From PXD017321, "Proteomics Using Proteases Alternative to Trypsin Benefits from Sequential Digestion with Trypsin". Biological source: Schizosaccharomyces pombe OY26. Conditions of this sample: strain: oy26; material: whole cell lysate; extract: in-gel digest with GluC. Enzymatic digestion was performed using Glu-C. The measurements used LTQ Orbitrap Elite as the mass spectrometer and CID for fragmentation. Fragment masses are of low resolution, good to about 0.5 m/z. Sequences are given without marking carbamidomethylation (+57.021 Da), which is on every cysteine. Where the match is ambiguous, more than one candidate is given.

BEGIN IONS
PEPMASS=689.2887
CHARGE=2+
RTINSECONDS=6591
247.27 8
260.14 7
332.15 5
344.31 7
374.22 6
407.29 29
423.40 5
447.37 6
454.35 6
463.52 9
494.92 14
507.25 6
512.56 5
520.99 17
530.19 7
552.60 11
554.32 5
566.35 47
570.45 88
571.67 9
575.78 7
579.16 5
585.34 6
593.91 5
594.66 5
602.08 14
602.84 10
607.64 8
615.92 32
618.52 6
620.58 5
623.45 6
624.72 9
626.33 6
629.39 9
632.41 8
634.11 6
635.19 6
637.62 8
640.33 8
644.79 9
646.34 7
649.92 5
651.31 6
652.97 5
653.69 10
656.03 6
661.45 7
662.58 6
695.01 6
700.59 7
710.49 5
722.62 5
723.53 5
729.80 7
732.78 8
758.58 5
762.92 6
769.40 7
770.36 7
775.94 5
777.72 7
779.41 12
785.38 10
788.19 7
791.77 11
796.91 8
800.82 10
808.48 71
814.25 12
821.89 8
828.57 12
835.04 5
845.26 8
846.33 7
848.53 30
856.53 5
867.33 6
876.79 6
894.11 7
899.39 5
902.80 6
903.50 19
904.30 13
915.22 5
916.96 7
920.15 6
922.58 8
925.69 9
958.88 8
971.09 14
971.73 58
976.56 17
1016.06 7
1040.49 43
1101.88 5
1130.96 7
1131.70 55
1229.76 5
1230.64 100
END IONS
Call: (+42.01)-MDIKDYYCVE
Reliability: 99%
Theoretical neutral mass: 1376.5628 Da; Cleavages seen: 6 of 9; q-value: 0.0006; Protein's organism: Schizosaccharomyces pombe; Order not shown by the fragments: M1-I3, D5-Y6
Marked peaks:
y(2)	247.27
y(3)	407.29
y(4)	570.45
y(6)	848.53
y(7)	976.56
b(6)	808.48
b(7)	971.73
b(8)	1131.70
b(8)++	566.35
b(9)	1230.64
b(9)++	615.92
a(3)	374.22